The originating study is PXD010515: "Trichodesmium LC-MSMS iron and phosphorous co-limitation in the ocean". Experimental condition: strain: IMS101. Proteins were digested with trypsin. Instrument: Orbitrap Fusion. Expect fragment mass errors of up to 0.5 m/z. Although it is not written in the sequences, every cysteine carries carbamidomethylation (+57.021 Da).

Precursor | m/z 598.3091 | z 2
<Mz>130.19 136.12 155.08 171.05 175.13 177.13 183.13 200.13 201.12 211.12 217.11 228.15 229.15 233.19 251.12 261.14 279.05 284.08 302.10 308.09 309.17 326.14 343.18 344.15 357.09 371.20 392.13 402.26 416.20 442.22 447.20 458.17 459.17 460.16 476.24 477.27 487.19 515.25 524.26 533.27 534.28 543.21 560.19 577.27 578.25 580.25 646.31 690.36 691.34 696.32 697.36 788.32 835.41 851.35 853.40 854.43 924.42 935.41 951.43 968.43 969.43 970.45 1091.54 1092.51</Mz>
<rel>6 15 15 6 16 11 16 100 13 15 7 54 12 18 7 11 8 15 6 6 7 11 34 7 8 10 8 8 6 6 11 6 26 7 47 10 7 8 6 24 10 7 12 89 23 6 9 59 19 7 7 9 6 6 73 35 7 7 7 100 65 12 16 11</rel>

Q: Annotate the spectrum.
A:
175.13 → y1
476.24 → y4
577.27 → y5
690.36 → y6
853.40 → y7
968.43 → y8
228.15 → b2
343.18 → b3
458.17 → y4-H2O
459.17 → y4-NH3
560.19 → y5-NH3
835.41 → y7-H2O
951.43 → y8-NH3
211.12 → b2-NH3
326.14 → b3-NH3
200.13 → a2
136.12 → immonium Y
460.16 → y4-NH3 isotope
477.27 → y4 isotope
578.25 → y5 isotope
691.34 → y6 isotope
854.43 → y7 isotope
969.43 → y8 isotope

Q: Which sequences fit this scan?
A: NLDYITPFGR 99%

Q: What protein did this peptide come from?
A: Sulfotransferase (Tery_1486, Q115Q0), residues 336 to 345.

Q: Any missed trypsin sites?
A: No missed sites.

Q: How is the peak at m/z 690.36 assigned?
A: m/z: 690.36 | Ion: y6 | Description: the last 6 residues (ITPFGR), charge 1+

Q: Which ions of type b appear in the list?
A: b2 and b3.